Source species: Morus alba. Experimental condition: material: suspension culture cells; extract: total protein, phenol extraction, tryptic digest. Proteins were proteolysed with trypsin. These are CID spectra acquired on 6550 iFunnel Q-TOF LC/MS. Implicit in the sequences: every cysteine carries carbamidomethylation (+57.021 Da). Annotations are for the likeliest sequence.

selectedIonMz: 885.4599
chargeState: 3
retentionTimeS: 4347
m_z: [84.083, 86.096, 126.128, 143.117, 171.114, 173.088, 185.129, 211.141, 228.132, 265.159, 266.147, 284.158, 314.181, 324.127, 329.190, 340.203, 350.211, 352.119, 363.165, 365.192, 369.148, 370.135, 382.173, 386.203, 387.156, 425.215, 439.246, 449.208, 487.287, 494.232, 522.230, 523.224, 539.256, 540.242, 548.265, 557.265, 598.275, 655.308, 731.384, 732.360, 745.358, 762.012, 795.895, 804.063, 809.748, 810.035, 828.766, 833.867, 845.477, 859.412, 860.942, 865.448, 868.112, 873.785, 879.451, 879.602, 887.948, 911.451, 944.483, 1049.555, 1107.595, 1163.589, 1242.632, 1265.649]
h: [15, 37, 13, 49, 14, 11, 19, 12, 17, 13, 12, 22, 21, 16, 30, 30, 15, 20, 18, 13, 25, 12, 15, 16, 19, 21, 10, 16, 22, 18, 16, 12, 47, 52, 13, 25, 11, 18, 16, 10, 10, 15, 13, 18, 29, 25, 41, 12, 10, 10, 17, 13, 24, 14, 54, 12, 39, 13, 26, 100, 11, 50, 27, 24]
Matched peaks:
mz,ion
845.477,y8
487.287,y9(2+) +K
887.948,y17(2+)
944.483,y18(2+) +L
1049.555,y20(2+) +PL
1163.589,y23(2+) +GGN
809.748,y24(3+) +T
1242.632,y25(2+) +G
171.114,b2 +GL
228.132,b3 +G
386.203,b5 +TG
557.265,b7 +GN
1265.649,b14
425.215,b6-H2O
539.256,b7-H2O
540.242,b7-NH3
143.117,a2
879.451,p-H2O(3+)
185.129,int. IA
86.096,imm. L/I
First choice: GLGTGGNPLLGEQAAEESKDTIANALK [90%]
Molecular formula: C112H188N32O42
Share of listed intensity explained: 48%
Backbone bonds with an ion: 10 of 26
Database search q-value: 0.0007
Order not fixed by the main ion series: G1-L2, G6-N7, P8-L9, G11-A14, A15-S18, D20-K27